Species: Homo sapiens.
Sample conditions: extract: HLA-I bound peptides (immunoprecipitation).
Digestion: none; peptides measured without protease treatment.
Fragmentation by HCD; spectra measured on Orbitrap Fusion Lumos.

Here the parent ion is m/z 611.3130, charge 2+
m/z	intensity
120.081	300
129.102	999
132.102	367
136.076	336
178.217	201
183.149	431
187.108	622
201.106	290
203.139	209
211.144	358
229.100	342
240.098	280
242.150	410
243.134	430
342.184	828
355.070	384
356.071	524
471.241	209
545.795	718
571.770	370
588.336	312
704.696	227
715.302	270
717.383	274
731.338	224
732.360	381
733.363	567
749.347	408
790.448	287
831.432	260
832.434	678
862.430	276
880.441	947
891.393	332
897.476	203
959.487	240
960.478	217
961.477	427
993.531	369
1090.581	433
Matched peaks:
  132.102 y1
  203.139 y2
  588.336 y6
  717.383 y7
  880.441 y8
  993.531 y9
  1090.581 y10
  545.795 y10²⁺
  229.100 b2
  342.184 b3
  891.393 b8
  862.430 y8-H2O
  201.106 a2
  136.076 Y immonium
Matches:
1. MPIYEAADKAL | 0.99
Molecular formula: C55H88N12O17S
Calculated mass: 1220.6111 Da
Precursor mass error: +0.3 ppm
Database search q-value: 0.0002
Organism: Homo sapiens
Residues whose order the peaks leave open: A6-D8